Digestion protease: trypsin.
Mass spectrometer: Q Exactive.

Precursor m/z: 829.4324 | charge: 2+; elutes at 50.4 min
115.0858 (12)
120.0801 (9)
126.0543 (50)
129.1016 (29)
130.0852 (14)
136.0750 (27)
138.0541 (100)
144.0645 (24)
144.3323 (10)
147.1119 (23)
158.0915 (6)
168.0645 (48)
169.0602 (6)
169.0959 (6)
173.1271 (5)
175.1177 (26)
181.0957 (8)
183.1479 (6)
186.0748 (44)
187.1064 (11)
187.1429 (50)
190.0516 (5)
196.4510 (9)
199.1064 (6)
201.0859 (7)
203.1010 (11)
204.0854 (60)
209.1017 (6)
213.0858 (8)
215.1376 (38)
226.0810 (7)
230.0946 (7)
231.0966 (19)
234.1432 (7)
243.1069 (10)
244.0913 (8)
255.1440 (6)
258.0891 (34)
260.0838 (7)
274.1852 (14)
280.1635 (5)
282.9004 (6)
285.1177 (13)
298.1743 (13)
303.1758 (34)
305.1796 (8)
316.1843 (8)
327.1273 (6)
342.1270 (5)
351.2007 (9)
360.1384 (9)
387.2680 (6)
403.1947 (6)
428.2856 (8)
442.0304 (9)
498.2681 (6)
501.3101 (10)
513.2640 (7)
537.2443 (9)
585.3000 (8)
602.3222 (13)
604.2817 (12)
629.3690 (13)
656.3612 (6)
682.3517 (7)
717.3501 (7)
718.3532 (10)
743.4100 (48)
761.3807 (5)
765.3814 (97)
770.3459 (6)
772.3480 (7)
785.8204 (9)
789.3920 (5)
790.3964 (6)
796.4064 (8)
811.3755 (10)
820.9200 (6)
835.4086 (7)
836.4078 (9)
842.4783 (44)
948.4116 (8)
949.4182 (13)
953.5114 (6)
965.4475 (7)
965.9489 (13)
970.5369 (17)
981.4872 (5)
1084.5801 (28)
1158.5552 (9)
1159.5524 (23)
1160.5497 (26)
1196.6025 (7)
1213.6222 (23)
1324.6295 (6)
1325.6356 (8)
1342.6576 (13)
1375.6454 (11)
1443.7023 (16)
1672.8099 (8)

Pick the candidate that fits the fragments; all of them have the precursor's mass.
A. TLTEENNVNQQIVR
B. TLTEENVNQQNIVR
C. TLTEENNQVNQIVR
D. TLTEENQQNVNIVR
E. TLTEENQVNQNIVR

TLTEENQVNQNIVR, choice E. Matching b and y ions: 10 for A, 12 for B, 11 for C, 12 for D and 14 for E.

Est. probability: 0.99
Peak labels:
158.0915 y1-NH3
175.1177 y1
187.1429 a2
215.1376 b2
274.1852 y2
298.1743 b3-H2O
316.1843 b3
342.1270 internal-TEE-H2O
360.1384 internal-TEE
387.2680 y3
501.3101 y4
629.3690 y5
743.4100 y6
842.4783 y7
953.5114 y8-NH3
970.5369 y8
1084.5801 y9
1196.6025 y10-NH3
1213.6222 y10
1325.6356 y11-NH3
1342.6576 y11
1443.7023 y12